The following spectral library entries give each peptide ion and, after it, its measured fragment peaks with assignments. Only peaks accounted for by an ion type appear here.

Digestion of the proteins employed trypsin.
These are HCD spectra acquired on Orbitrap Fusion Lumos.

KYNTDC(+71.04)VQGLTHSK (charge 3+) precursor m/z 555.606
• 147.112; 5 <y1>
• 234.145; 11 <y2>
• 239.113; 6 <int. TH>
• 278.112; 4 <int. YN>
• 290.080; 4 <int. DC(+71.04)>
• 292.166; 3 <b2>
• 353.193; 5 <y3-18>
• 371.203; 19 <y3>
• 376.705; 11 <y7-18^2>
• 377.198; 19 <y7-17^2>
• 385.710; 5 <y7^2>
• 398.668; 6 <b6^2>
• 406.209; 3 <b3>
• 409.220; 5 <int. GLTH>
• 472.251; 21 <y4>
• 505.170; 4 <int. NTDC(+71.04)>
• 507.256; 4 <b4>
• 549.933; 7 <prec-17^3>
• 585.335; 9 <y5>
• 605.257; 6 <b5-17>
• 622.283; 59 <b5>
• 624.346; 8 <y6-18>
• 642.356; 100 <y6>
• 687.325; 5 <y12^2>
• 752.405; 15 <y7-18>
• 753.389; 71 <y7-17>
• 760.352; 4 <y13-17^2>
• 768.333; 3 <a6>
• 768.860; 5 <y13^2>
• 770.414; 47 <y7>
• 778.317; 8 <b6-18>
• 779.304; 11 <b6-17>
• 796.328; 60 <b6>
• 867.403; 6 <a7>
• 869.483; 10 <y8>
• 878.370; 5 <b7-17>
• 895.397; 26 <b7>
Confidence: 0.90

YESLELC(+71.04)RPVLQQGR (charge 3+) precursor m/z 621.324
• 173.128; 4 <int. SL-28>
• 175.119; 3 <y1>
• 201.123; 3 <int. SL>
• 232.140; 1 <y2>
• 265.118; 37 <a2>
• 293.113; 20 <b2>
• 330.166; 3 <int. ESL>
• 360.199; 1 <y3>
• 362.134; 5 <b3-18>
• 380.145; 5 <b3>
• 477.286; 4 <y8^2>
• 488.258; 2 <y4>
• 564.308; 11 <y9^2>
• 601.343; 2 <y5>
• 615.320; 1 <prec-18^3>
• 676.360; 2 <y11-18^2>
• 685.371; 25 <y11^2>
• 741.913; 15 <y12^2>
• 776.421; 3 <y13-18^2>
• 776.923; 5 <y13-17^2>
• 785.429; 100 <y13^2>
• 797.462; 9 <y7>
• 840.945; 9 <y14-18^2>
• 849.950; 24 <y14^2>
• 1110.576; 1 <y9-17>
• 1111.587; 1 <y9-17 13C>
Confidence: 0.90

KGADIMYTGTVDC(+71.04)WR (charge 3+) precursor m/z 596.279
• 158.092; 12 <y1-17>
• 173.128; 76 <int. TV-28>
• 175.119; 16 <y1>
• 201.123; 32 <int. TV>
• 361.197; 14 <y2>
• 372.184; 10 <b4>
• 375.173; 14 <y5^2>
• 445.200; 13 <y7-18^2>
• 485.272; 29 <b5>
• 535.244; 47 <y3>
• 590.277; 24 <prec-18^3>
• 616.311; 66 <b6>
• 650.271; 100 <y4>
• 749.342; 63 <y5>
• 779.375; 42 <b7>
• 850.386; 17 <y6>
• 880.416; 20 <b8>
• 889.398; 16 <y7-18>
• 907.406; 39 <y7>
• 990.448; 32 <y8-18>
• 1020.482; 30 <b10-18>
• 1038.493; 16 <b10>
Confidence: 0.90

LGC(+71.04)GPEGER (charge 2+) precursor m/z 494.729
• 143.118; 7 <a2>
• 171.112; 11 <b2>
• 175.118; 15 <y1>
• 204.080; 6 <int. GC(+71.04)-28>
• 232.074; 11 <int. GC(+71.04)>
• 294.142; 7 <y5^2>
• 317.164; 9 <a3>
• 322.652; 3 <y6^2>
• 345.159; 15 <b3>
• 361.182; 16 <y3>
• 409.676; 31 <y7^2>
• 438.186; 5 <y8^2>
• 490.224; 3 <y4>
• 587.278; 44 <y5>
• 644.299; 100 <y6>
• 818.345; 35 <y7>
• 875.366; 68 <y8>
Confidence: 0.90